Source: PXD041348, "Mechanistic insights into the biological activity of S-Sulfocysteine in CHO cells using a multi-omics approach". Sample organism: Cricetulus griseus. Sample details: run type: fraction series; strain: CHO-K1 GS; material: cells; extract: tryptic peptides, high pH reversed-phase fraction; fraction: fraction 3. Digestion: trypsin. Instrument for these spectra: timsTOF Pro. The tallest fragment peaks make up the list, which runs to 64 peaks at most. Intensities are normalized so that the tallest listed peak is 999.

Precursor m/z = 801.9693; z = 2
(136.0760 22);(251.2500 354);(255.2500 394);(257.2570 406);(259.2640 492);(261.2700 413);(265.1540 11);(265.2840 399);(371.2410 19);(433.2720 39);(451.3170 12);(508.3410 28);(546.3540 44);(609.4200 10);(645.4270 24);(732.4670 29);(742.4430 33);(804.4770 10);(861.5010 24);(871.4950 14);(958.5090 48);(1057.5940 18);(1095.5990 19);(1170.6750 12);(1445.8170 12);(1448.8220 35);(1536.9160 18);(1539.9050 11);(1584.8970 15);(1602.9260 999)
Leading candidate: (+304.21)-QIVSEYAGK(+304.21)
Estimated confidence: strong, 90%
Modifications: a TMTpro tag on the N-terminus and a TMTpro tag on K9 | Formula: C60[13C]14H121N13[15N]4O21 | Monoisotopic mass: 1601.9274 Da | Mass error: -2.1 ppm | Matched intensity: 34% | Backbone bonds with an ion: 7 of 8 | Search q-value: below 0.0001 | Protein's organism: Cricetulus griseus
Identified fragments: 451.3170 is y1 +K(+304.21); 508.3410 is y2 +G; 742.4430 is y4 +YA; 871.4950 is y5 +E; 958.5090 is y6 +S; 1057.5940 is y7 +V; 1170.6750 is y8 +I; 433.2720 is b1 +(+304.21)-Q; 546.3540 is b2 +I; 645.4270 is b3 +V; 732.4670 is b4 +S; 861.5010 is b5 +E; 1095.5990 is b7 +YA; 1602.9260 is p; 136.0760 is immonium Y